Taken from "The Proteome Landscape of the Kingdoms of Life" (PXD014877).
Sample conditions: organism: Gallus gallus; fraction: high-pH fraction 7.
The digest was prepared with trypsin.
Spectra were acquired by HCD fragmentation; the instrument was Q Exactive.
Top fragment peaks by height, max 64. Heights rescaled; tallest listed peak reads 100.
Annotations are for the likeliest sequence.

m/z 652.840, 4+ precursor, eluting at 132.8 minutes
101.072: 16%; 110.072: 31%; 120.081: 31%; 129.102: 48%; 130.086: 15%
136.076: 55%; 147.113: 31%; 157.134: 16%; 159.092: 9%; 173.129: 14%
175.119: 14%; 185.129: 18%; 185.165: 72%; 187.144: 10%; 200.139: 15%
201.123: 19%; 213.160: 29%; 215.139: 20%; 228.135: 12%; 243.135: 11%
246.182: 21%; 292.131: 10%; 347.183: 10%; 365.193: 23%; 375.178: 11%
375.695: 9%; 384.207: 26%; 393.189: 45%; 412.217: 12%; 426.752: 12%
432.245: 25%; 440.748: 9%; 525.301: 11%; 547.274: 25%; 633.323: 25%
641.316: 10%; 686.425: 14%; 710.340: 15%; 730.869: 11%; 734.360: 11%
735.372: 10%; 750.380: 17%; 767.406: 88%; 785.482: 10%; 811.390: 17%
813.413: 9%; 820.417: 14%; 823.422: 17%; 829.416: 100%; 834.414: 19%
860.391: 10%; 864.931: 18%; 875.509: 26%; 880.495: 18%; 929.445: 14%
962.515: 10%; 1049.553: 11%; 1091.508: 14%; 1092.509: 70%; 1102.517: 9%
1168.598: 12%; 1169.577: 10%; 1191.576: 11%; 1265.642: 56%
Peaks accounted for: imm. Q 101.07, imm. H 110.07, imm. F 120.08, y1-H2O 129.10, y1-NH3 130.09, imm. Y 136.08, y1 147.11, int LA-CO 157.13, int LA 185.13, int IT-CO 187.14, int NL-CO 200.14, int IT 215.14, int NL 228.14, y2 246.18, b7-NH3++ 375.70, b7++ 384.21, int PGTH 393.19, b4 412.22, y4 432.25, b8++ 440.75, b5 525.30, y5 547.27, y11++ 633.32, y6 710.34, b7-NH3 750.38, b7 767.41, y7 811.39, y15-H2O++ 820.42, y15++ 829.42, y16++ 864.93, b8 880.50, y10 1168.60, y11 1265.64
Putative peptide: KPADLQNLAPGTHPPFITYN(deam)GEVK
Probability correct: 99%
Lower-ranked matches: none
Modifications: deamidation on N20 | Molecular formula: C119H182N30O36 | Calculated mass: 2607.3333 Da | Explained intensity: 63% | Backbone bonds with an ion: 13 of 23 | Source protein: Chloride intracellular channel 4 (CLIC4, A0A8V0Z0D3) | Species: Gallus gallus | Precursor neutral mass: 2607.331 Da